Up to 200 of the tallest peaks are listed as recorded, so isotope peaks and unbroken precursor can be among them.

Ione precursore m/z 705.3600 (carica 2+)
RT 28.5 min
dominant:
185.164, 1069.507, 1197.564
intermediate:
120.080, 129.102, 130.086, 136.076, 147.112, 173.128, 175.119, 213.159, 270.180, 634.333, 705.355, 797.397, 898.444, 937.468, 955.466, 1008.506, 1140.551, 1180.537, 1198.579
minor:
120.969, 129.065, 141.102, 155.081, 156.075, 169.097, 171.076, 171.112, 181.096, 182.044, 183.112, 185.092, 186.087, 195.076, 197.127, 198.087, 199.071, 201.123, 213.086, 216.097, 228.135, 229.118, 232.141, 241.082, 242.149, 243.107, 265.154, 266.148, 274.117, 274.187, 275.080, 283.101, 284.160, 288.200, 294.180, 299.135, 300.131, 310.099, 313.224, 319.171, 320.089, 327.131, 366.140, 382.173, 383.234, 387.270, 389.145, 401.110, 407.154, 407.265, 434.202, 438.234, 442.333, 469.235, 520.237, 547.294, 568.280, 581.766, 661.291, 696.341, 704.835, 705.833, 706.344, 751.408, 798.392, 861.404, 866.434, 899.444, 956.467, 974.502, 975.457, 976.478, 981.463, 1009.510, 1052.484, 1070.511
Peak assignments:
129.065  internal GA
136.076  immonium Y
171.112  internal LG
175.119  y1
185.164  a2
186.087  internal AN
213.159  b2
242.149  internal LGA
243.107  internal GAN
270.180  b3
274.187  y2
300.131  internal GANG
387.270  y3
438.234  b5-NH3
469.235  y8-H2O++
634.333  y5
797.397  y6
898.444  y7
899.444  y7 isotope
955.466  y8
956.467  y8 isotope
1052.484  y9-NH3
1069.507  y9
1070.511  y9 isotope
1140.551  y10
1180.537  y11-NH3
1197.564  y11
Matches: {"VLGANGTYSC[Carbamidomethyl]LVR": "90%"}
Modified residues: carbamidomethylation on C10
Chemical formula: C60H100N18O19S
Theoretical neutral mass: 1408.7133 Da
Cleavages seen: 10 of 12
Protein: CD276 antigen (CD276, Q5ZPR3)
Observed mass: 1408.705 Da
Residues whose order the peaks leave open: V1-L2, S9-C10

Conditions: The specimen is from Homo sapiens. Experimental condition: material: urine; clinical group: healthy; extract: protein fraction (ultrafiltration retentate, digested); fraction: fraction 3-5; method: LC-MS/MS, Q Exactive. Peptides were fragmented with HCD.